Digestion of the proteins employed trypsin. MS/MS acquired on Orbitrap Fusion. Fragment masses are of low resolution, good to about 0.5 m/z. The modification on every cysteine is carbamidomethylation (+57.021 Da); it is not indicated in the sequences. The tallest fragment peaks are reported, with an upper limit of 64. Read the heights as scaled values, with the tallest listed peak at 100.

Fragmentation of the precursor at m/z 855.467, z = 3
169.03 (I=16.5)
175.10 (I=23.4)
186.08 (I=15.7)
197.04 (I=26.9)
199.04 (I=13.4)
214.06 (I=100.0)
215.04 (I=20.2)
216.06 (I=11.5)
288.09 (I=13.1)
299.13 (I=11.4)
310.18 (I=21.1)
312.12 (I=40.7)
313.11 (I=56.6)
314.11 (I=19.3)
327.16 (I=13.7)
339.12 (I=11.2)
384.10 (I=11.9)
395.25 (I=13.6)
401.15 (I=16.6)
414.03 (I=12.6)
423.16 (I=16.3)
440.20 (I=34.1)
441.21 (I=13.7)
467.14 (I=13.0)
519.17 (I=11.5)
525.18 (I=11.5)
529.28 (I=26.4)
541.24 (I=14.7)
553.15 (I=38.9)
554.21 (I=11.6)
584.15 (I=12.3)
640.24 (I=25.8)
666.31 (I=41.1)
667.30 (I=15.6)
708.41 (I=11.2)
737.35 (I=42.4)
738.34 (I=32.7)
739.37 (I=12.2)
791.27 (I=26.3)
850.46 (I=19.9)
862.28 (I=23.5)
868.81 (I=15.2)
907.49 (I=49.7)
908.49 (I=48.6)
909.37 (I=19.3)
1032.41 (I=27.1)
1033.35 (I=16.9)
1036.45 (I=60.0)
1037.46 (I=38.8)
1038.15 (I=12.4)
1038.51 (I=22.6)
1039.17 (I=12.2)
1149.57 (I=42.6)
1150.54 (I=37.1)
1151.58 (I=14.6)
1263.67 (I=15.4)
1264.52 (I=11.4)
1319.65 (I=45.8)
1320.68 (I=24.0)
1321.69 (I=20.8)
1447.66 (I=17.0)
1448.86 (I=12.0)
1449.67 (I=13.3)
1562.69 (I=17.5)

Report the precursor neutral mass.
2563.379 Da, found by subtracting 1.00728 from the m/z and multiplying the difference by 3.

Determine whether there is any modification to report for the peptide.
Yes, it has oxidation on M8.

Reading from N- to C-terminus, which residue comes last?
Arginine (R)

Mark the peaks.
mz,ion
175.10,y1
186.08,a2
197.04,b2-NH3
214.06,b2
288.09,y2
313.11,b3
401.15,y3
529.28,y4
584.15,b6
666.31,y5
667.30,y5 13C
708.41,b14^2+
737.35,y6
850.46,y7
907.49,y8
1036.45,y9
1037.46,y9 13C
1149.57,y10
1150.54,y10 13C
1319.65,y12
1320.68,y12 13C
1447.66,y13
1448.86,y13 13C
1562.69,y14

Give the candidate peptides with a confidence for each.
* VNVLTGVM[Oxidation]ATDQGLIEGIAHQLLR	0.99

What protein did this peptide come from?
Photosystem I assembly BtpA (Tery_4795, Q10VH8), residues 118 to 141.

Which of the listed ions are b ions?
b2, b3, b6 and b14.

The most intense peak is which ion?
Identity of m/z 214.06: b2 - the first 2 residues (VN), charge 1+.

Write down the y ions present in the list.
y1, y2, y3, y4, y5, y6, y7, y8, y9, y10, y12, y13 and y14.